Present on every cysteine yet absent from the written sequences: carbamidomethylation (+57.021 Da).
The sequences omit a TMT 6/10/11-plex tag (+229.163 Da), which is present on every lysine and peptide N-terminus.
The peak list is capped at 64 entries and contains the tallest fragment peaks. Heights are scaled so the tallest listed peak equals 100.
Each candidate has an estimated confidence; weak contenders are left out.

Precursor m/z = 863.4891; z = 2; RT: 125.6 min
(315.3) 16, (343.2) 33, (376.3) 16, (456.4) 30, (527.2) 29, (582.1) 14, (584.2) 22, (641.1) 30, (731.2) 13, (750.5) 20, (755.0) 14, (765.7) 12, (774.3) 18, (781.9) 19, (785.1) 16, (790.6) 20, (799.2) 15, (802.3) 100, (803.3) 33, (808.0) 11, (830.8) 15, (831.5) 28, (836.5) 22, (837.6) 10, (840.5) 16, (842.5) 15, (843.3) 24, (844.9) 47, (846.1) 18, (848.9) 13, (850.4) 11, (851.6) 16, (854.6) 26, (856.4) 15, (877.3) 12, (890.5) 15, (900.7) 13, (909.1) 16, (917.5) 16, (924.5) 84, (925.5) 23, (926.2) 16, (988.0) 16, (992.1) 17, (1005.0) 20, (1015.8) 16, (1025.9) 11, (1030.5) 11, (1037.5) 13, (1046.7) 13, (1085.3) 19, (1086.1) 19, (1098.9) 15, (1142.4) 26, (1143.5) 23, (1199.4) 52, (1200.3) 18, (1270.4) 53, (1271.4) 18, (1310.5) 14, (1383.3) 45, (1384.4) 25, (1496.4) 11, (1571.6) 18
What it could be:
1) ILAGGPADLSGELQR [0.99]
Intensity explained: 51%
Neutral mass: 1724.964 Da
Cleavage: one end was not made by the enzyme
Assigned peaks:
343.2  b1
456.4  b2
527.2  b3
584.2  b4
641.1  b5
802.3  y7
803.3  y7 M+1
854.6  prec-H2O^2
917.5  y8
924.5  b8
925.5  b8 M+1
1037.5  b9
1085.3  y10
1142.4  y11
1143.5  y11 M+1
1199.4  y12
1200.3  y12 M+1
1270.4  y13
1271.4  y13 M+1
1310.5  b12
1383.3  y14
1384.4  y14 M+1

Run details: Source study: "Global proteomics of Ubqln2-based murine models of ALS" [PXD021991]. Species in the dataset: Homo sapiens and Mus musculus. Sample conditions: material: hippocampus; tmt channels: Ubqln2 knockout and wild type littermates mixed; method: TMT10-plex SPS-MS3, Orbitrap Fusion; fraction: 9. Digestion enzyme: trypsin. Which fragmentation method? CID. Fragment masses are of low resolution, good to about 0.5 m/z.